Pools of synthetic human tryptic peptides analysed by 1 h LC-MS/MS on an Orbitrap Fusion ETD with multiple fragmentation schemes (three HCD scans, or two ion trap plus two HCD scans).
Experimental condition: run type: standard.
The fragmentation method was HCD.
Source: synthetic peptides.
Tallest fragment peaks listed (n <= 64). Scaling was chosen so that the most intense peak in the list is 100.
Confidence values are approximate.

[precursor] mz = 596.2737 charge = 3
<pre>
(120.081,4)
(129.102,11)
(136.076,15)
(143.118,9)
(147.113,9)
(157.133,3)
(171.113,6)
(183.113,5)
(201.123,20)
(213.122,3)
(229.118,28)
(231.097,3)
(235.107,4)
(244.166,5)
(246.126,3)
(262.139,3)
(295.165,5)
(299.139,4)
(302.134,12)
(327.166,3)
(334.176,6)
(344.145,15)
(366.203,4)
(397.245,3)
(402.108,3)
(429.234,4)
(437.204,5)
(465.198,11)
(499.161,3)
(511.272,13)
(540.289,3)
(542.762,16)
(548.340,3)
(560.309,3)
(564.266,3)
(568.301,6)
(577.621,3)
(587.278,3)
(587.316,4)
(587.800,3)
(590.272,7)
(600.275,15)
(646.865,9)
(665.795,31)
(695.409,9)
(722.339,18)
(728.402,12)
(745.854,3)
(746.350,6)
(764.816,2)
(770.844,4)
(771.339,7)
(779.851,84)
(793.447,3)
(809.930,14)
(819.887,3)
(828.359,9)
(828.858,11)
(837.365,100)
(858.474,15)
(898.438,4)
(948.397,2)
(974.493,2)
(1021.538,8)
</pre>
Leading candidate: IDDLMDWHQENKDK
P(correct): 99%
Chemical formula: C76H115N21O27S; Matched intensity: 61%; Residues whose order the peaks leave open: H8-K12
Annotation: 147.113 is y1 +K; 262.139 is y2 +D; 898.438 is y7; 542.762 is y8^2 +W; 600.275 is y9^2 +D; 665.795 is y10^2 +M; 722.339 is y11^2 +L; 779.851 is y12^2 +D; 837.365 is y13^2 +D; 229.118 is b2 +ID; 344.145 is b3 +D; 129.102 is y1-H2O; 770.844 is y12-H2O^2; 771.339 is y12-NH3^2; 828.359 is y13-H2O^2; 828.858 is y13-NH3^2; 201.123 is a2; 590.272 is prec-H2O^3